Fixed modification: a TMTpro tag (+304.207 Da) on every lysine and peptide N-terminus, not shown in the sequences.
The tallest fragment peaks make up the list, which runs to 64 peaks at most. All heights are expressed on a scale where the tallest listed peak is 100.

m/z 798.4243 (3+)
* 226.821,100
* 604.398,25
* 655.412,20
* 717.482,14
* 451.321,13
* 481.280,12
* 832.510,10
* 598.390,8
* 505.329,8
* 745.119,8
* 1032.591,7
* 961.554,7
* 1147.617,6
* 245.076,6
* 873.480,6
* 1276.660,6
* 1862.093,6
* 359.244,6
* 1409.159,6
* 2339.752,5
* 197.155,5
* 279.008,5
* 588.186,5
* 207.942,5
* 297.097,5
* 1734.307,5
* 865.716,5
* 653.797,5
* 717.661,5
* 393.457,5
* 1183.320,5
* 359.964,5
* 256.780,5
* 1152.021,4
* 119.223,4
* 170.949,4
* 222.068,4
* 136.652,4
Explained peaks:
ion	m/z
y1 +K	451.321
y2 +F	598.390
y3 +G	655.412
y5 +SM	873.480
b2 +TV	505.329
b3 +V	604.398
b4 +L	717.482
b5 +D	832.510
b6 +E	961.554
b7 +A	1032.591
b8 +D	1147.617
b9 +E	1276.660
Proposed sequence: TVVLDEADEMLSMGFK (confidence 99%)
Calculated monoisotopic mass: 2392.2515 Da
Error: -0.2 ppm
Backbone bonds with an ion: 12 of 15
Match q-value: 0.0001
Protein's organism: Bdellovibrio bacteriovorus
Order not shown by the fragments: T1-V2, M10-L11, S12-M13

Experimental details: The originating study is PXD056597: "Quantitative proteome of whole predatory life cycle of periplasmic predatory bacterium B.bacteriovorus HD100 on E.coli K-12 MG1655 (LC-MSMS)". The sample was obtained from Bdellovibrio bacteriovorus HD100. The digest was prepared with trypsin. Data were collected on Orbitrap Fusion Lumos.